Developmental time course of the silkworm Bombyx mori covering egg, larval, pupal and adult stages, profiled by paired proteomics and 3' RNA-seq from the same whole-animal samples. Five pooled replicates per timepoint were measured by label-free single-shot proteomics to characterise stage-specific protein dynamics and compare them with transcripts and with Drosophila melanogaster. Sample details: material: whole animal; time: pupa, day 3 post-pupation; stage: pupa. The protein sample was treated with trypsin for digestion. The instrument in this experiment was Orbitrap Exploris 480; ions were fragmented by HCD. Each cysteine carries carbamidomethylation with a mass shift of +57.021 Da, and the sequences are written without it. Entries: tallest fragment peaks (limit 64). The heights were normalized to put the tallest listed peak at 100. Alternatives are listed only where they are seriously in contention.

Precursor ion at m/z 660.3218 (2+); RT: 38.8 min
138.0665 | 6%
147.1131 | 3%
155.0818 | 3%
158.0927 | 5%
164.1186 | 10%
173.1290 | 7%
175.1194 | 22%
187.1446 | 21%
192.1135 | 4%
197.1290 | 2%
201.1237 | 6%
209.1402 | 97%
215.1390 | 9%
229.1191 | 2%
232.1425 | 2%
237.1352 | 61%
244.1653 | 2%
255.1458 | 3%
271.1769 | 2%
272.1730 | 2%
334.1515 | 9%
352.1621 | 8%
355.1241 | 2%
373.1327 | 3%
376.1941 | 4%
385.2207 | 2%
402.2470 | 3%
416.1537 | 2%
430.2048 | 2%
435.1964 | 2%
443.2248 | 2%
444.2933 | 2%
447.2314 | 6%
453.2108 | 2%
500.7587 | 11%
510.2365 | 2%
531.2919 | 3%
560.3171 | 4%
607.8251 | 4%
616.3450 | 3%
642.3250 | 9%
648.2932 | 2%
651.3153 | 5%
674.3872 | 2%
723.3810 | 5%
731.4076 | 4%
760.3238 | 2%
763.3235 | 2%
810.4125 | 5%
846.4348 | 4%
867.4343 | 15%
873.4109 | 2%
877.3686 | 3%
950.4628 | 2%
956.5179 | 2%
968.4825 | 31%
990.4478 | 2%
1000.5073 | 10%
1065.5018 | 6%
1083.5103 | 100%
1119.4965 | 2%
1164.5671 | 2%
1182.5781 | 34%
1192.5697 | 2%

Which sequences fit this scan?
- HVDTGSYLAGSGR - 0.99

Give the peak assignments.
  158.0927 y1-NH3
  175.1194 y1
  209.1402 a2
  232.1425 y2
  237.1352 b2
  334.1515 b3-H2O
  352.1621 b3
  376.1941 y4
  430.2048 y5-NH3
  435.1964 b4-H2O
  447.2314 y5
  453.2108 b4
  510.2365 b5
  560.3171 y6
  651.3153 prec-H2O²⁺
  723.3810 y7
  760.3238 b7
  810.4125 y8
  867.4343 y9
  873.4109 b8
  950.4628 y10-H2O
  968.4825 y10
  1065.5018 y11-H2O
  1083.5103 y11
  1164.5671 y12-H2O
  1182.5781 y12

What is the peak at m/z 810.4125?
Identity of m/z 810.4125: y8 - the last 8 residues (SYLAGSGR), charge 1+.

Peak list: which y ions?
y1, y2, y4, y5, y6, y7, y8, y9, y10, y11 and y12.